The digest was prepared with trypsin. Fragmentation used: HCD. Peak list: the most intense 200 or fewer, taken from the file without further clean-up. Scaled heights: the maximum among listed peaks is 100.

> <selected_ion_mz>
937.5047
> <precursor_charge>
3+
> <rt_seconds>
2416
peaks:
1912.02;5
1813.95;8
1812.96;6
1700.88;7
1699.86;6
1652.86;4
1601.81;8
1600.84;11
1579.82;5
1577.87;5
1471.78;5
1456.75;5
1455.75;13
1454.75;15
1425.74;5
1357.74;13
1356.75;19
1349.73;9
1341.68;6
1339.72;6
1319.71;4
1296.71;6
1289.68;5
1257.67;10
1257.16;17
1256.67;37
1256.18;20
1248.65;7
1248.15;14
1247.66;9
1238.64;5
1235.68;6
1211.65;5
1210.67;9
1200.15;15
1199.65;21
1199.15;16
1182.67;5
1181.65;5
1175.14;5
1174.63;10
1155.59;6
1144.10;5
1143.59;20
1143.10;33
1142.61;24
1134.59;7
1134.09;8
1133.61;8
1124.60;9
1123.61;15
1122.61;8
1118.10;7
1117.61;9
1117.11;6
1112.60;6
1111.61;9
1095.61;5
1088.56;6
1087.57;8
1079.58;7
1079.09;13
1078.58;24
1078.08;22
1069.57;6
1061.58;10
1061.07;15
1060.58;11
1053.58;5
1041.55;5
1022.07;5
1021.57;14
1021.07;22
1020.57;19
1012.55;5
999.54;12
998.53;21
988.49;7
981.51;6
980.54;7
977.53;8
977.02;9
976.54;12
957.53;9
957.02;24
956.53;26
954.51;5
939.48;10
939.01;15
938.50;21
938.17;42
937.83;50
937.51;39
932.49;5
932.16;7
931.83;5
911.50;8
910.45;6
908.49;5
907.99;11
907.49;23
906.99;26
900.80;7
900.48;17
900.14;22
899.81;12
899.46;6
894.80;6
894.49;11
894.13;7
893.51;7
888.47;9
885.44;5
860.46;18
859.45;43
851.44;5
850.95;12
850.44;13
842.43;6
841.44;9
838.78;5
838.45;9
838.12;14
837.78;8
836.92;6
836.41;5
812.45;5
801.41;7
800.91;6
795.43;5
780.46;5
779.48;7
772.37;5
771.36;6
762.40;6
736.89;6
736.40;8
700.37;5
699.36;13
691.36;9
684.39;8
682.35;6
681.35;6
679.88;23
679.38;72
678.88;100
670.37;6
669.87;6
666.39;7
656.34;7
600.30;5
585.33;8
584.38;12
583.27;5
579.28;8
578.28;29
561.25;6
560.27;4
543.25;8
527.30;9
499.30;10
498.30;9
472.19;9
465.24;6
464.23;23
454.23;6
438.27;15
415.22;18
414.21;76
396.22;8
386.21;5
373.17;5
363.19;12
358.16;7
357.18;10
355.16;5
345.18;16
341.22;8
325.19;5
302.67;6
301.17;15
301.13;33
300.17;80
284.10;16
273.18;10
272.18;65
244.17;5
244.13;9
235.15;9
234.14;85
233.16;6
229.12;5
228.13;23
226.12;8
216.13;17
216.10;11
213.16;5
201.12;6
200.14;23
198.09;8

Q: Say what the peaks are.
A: 234.14: y2 +SK, 363.19: y3 +E, 464.23: y4 +T, 578.28: y5 +N, 691.36: y6 +I, 762.40: y7 +A, 859.45: y8 +P, 988.49: y9 +E, 1087.57: y10 +V, 1356.75: y12 +LR, 678.88: y12++, 1471.78: y13 +D, 736.40: y13++, 1600.84: y14 +E, 800.91: y14++, 1699.86: y15 +V, 850.44: y15++, 1812.96: y16 +L, 906.99: y16++, 1912.02: y17 +V, 956.53: y17++, 1020.57: y18++ +K, 1078.08: y19++ +D, 1142.61: y20++ +E, 1199.15: y21++ +L, 1256.18: y22++ +N, 837.78: y22+++, 899.81: y23+++ +W, 300.17: b2 +IW, 414.21: b3 +N, 527.30: b4 +L, 656.34: b5 +E, 771.36: b6 +D, 899.46: b7 +K, 998.53: b8 +V, 1111.61: b9 +L, 1210.67: b10 +V, 1339.72: b11 +E, 670.37: b11++, 1454.75: b12 +D, 976.54: b16++, 1060.58: b18++ +PA, 1117.11: b19++ +I, 216.13: y2-H2O, 345.18: y3-H2O, 560.27: y5-H2O, 561.25: y5-NH3, 841.44: y8-H2O, 842.43: y8-NH3, 1069.57: y10-H2O, 669.87: y12-H2O++, 1133.61: y20-H2O++, 1134.09: y20-NH3++, 1247.66: y22-NH3++, 980.54: b8-H2O, 981.51: b8-NH3, 272.18: a2, 386.21: a3, 499.30: a4, 931.83: parent-NH3+++, 937.51: parent+++, 198.09: internal NT-H2O, 200.14: internal NL-CO, 201.12: internal VE-CO, 213.16: internal VL, 216.10: internal NT, 228.13: internal NL, 229.12: internal VE, 244.13: internal DK, 301.13: internal WN, 355.16: internal EDK-H2O, 357.18: internal NLE, 358.16: internal LED, 373.17: internal EDK, 396.22: internal PAIN, 498.30: internal LRVE, 235.15: y2 iso1, 273.18: a2 iso1, 301.17: b2 iso1, 415.22: b3 iso1, 465.24: y4 iso1, 579.28: y5 iso1, 679.38: y12++ iso1, 679.88: y12++ iso2, 772.37: b6 iso1, 801.41: y14++ iso1, 838.12: y22+++ iso1, 838.45: y22+++ iso2, 850.95: y15++ iso1, 851.44: y15++ iso2, 860.46: y8 iso1, 900.14: y23+++ iso1, 900.48: y23+++ iso2, 900.80: y23+++ iso3, 907.49: y16++ iso1, 907.99: y16++ iso2, 908.49: y16++ iso3, 932.16: parent-NH3+++ iso1, 957.02: y17++ iso1, 957.53: y17++ iso2, 999.54: b8 iso1, 1021.07: y18++ iso1, 1021.57: y18++ iso2, 1022.07: y18++ iso3, 1061.07: b18++ iso1, 1061.58: b18++ iso2, 1078.58: y19++ iso1, 1079.09: y19++ iso2, 1079.58: y19++ iso3, 1088.56: y10 iso1, 1117.61: b19++ iso1, 1118.10: b19++ iso2, 1134.59: y20-NH3++ iso1, 1199.65: y21++ iso1, 1200.15: y21++ iso2, 1455.75: b12 iso1, 1456.75: b12 iso2, 1700.88: y15 iso1, 1813.95: y16 iso1

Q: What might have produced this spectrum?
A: IWNLEDKVLVEDLRVEPAINTESK - very strong, 99%